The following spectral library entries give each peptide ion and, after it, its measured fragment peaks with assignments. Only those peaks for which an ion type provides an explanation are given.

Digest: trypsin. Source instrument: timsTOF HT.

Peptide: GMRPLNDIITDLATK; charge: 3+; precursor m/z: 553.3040
BEGIN PEAKS
[784.378, 100%] b7
[761.442, 84%] y7
[648.358, 74%] y6
[897.462, 42%] b8
[547.310, 13%] y5
[869.467, 12%] a8
[555.304, 7%] b5
[669.353, 7%] b6
[432.282, 6%] y4
[874.524, 5%] y8
[440.216, 5%] internal PLND
[767.348, 4%] b7-NH3
[1469.844, 4%] y13
[345.171, 3%] b3
[1010.547, 3%] b9
[743.433, 2%] y7-H2O
[330.167, 2%] internal ITD
[982.549, 2%] a9
[319.202, 2%] y3
[401.201, 2%] internal TDLA
[527.309, 1%] a5
[383.684, 1%] b7-H2O++
END PEAKS
Estimated confidence: 0.99

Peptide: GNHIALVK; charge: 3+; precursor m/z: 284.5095
BEGIN PEAKS
[309.130, 100%] b3
[405.189, 71%] b4-NH3
[292.105, 65%] b3-NH3
[493.250, 43%] b5
[476.222, 40%] b5-NH3
[422.217, 36%] b4
[430.301, 34%] y4
[435.271, 33%] internal HIAL
[252.110, 31%] internal NH
[436.231, 27%] internal NHIA
[246.184, 26%] y2
[365.195, 24%] internal NHI
[359.266, 23%] y3
[291.117, 21%] b3-H2O
[680.450, 20%] y6
[281.132, 15%] a3
[543.392, 14%] y5
[251.149, 13%] internal HI
END PEAKS
Estimated confidence: 0.98